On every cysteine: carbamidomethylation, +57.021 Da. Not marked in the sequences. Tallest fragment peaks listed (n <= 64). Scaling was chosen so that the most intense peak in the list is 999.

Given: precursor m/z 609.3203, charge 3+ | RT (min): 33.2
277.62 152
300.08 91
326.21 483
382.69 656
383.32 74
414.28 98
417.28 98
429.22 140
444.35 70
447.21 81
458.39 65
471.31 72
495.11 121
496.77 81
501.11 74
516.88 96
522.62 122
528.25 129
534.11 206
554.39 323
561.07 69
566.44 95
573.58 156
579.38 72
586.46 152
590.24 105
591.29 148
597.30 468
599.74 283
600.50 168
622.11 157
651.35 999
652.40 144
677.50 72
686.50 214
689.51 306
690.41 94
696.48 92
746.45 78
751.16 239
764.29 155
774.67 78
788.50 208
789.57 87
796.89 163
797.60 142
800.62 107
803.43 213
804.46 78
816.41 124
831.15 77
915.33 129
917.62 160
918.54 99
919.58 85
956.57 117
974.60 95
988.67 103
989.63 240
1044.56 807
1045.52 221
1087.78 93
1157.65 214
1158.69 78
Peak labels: 326.21: b(3), 382.69: y(6)^2, 417.28: y(3), 447.21: y(7)^2, 496.77: y(8)^2, 501.11: y(12)^3, 534.11: y(13)^3, 554.39: y(4), 579.38: b(10)-H2O^2, 622.11: y(10)^2, 651.35: y(5), 652.40: y(5) M+1, 677.50: y(11)-H2O^2, 686.50: y(11)^2, 696.48: b(12)-H2O^2, 746.45: y(6)-H2O, 751.16: y(12)^2, 764.29: y(6), 800.62: y(13)^2, 816.41: b(7)-H2O, 831.15: b(14)-H2O^2, 1044.56: b(9)-H2O, 1045.52: b(9)-H2O M+1
Candidate: EPVEEHIVELPHRIE
Confidence: 99%
Competing matches: none in contention
Elemental formula: C81H128N22O26; Theoretical neutral mass: 1824.9370 Da; Precursor mass error: +1.1 ppm; Explained intensity: 50%; Bonds covered: 10 of 14; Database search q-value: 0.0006; Taxon: Bacillus subtilis; Precursor neutral mass: 1824.939 Da; Peptide ends: one end was not made by the enzyme

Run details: Organism: Bacillus subtilis subsp. subtilis str. 168. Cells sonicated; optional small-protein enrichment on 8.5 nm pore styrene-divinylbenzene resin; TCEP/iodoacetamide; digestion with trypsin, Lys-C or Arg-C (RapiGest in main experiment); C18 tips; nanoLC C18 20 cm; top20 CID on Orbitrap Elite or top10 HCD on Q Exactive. Cleaved with trypsin. Fragmentation: CID. Expect fragment mass errors of up to 0.5 m/z.